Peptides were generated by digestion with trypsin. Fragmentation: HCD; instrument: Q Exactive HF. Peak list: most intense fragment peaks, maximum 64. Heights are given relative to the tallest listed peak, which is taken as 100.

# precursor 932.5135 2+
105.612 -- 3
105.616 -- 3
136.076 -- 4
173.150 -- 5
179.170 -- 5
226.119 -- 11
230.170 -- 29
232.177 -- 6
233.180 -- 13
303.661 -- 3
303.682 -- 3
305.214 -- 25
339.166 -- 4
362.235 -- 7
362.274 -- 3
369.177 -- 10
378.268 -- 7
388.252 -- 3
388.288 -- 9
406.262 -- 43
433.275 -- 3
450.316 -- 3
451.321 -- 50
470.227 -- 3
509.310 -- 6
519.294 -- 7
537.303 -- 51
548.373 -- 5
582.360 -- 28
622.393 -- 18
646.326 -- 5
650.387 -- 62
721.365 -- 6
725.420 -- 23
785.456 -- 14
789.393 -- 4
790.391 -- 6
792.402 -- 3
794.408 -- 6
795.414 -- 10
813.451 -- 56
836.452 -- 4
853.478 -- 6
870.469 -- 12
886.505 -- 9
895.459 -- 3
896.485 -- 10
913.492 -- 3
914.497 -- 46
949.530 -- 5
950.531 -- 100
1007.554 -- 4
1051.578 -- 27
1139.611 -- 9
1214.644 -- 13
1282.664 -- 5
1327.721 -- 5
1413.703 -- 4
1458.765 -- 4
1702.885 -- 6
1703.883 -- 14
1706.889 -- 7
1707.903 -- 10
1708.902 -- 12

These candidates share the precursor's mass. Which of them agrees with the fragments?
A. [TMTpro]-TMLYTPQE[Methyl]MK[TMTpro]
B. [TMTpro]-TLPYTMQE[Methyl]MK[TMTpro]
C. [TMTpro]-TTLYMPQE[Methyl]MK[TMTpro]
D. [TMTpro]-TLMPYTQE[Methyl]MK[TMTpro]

A
Ion matches (b and y): 17 for A, 9 for B, 11 for C and 11 for D.

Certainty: probable
Peaks accounted for: 136.076 is Imm-Y, 226.119 is internal-PQ, 305.214 is whole tag, 369.177 is internal-PQE[Methyl], 378.268 is a1, 406.262 is b1, 451.321 is y1, 470.227 is internal-TPQE[Methyl], 509.310 is a2, 519.294 is b2-H2O, 537.303 is b2, 582.360 is y2, 622.393 is a3, 650.387 is b3, 725.420 is y3, 785.456 is a4, 813.451 is b4, 836.452 is y4-NH3, 853.478 is y4, 886.505 is a5, 896.485 is b5-H2O, 914.497 is b5, 950.531 is y5, 1051.578 is y6, 1139.611 is b7, 1214.644 is y7, 1282.664 is b8, 1327.721 is y8, 1413.703 is b9, 1458.765 is y9